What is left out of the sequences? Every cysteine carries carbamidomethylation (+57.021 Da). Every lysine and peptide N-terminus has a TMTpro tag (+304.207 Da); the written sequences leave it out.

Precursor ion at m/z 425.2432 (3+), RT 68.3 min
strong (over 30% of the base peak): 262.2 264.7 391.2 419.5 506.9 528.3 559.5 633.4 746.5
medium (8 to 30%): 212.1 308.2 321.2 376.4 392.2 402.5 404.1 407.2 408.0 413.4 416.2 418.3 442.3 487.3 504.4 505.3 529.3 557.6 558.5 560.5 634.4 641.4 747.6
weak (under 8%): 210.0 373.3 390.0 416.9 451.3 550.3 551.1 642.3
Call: LSQLHESR, 99%
Precursor error: -2.6 ppm
Bond coverage: 7 of 7
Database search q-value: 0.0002
From protein: Epidermal growth factor receptor substrate 15-like 1 (EPS15L1, Q9UBC2)
Location: 547-554
Organism: Homo sapiens
Observed mass: 1272.708 Da
Marked peaks:
262.2	y2
391.2	y3
528.3	y4
264.7	y4^2
641.4	y5
321.2	y5^2
418.3	b1
505.3	b2
633.4	b3
746.5	b4
442.3	b5^2
506.9	b6^2
550.3	b7^2
373.3	y3-H2O
487.3	b2-H2O
419.5	parent-H2O^3
392.2	y3 isotope
529.3	y4 isotope
634.4	b3 isotope
642.3	y5 isotope
747.6	b4 isotope

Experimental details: Sample: Homo sapiens. Biotin labeling (500 µM, 1 h), streptavidin pulldown, on-bead trypsin digestion, TMT10plex labeling, high-pH reversed-phase fractionation into 8 fractions; nano-LC C18 on Orbitrap Fusion with multinotch SPS-MS3; Proteome Discoverer 2.4. Sample details: strain: HEK293A; material: cells; extract: streptavidin pulldown of biotinylated proteins; multiplexed conditions: Galphaq(Q209L)-TurboID, Galphaq(wild type)-TurboID, TurboID-CaaX control. The enzyme used for digestion was trypsin. MS2 spectra: CID, acquired on Orbitrap Fusion. Low-resolution MS/MS; allow 0.5 m/z on fragment masses.